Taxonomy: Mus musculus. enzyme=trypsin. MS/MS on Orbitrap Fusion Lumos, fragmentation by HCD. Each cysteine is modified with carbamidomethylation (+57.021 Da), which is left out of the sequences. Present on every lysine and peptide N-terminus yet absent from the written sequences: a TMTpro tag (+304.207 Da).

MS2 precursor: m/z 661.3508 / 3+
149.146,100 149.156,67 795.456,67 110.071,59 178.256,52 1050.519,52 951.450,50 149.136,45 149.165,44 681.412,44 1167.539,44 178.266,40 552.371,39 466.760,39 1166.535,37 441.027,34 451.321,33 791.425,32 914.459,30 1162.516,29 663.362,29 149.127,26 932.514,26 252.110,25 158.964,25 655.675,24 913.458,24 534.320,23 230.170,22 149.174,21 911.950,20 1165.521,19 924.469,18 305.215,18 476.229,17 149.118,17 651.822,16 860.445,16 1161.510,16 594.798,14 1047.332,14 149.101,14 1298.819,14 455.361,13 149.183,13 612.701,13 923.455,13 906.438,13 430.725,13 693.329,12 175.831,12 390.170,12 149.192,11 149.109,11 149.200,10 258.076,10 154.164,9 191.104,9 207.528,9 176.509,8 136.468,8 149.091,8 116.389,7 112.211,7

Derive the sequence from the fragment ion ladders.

At charge 3+, a precursor m/z of 661.3508 gives a neutral mass of 1981.031 Da.

In the y series, reading runs from the C-terminus and begins at water plus a proton (19.018):
y1 451.321: +432.303 = K(+304.21)
y2 552.371: +101.050 = T
y3 681.412: +129.041 = E
y4 795.456: +114.044 = N
y5 932.514: +137.058 = H
From the last y ion to the whole peptide (MH+): 1049.52 = an unassigned stretch

For the b series, read from the N-terminus and start from a proton (1.007):
b2 534.320: +533.313 = a mass that would fit Q + T, after taking off the terminal +304.21
b3 663.362: +129.042 = E
b4 791.425: +128.063 = Q
b5 951.450: +160.025 = C(+57.02)
b6 1050.519: +99.069 = V

Sequence with mass gaps: [533.313]EQCVHNETK.

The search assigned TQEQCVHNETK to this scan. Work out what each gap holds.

[+304.2071]-TQ weighs 533.313, for the gap of 533.313.
Calculated mass 1981.018 Da; observed 1981.031 Da.

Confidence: firm
Matched peaks:
110.071,imm. H
305.215,whole tag
451.321,y1
466.760,y5^2+
534.320,b2
552.371,y2
651.822,y8-NH3^2+
655.675,precursor-NH3^3+
663.362,b3
681.412,y3
791.425,b4
795.456,y4
923.455,a5
932.514,y5
951.450,b5
1050.519,b6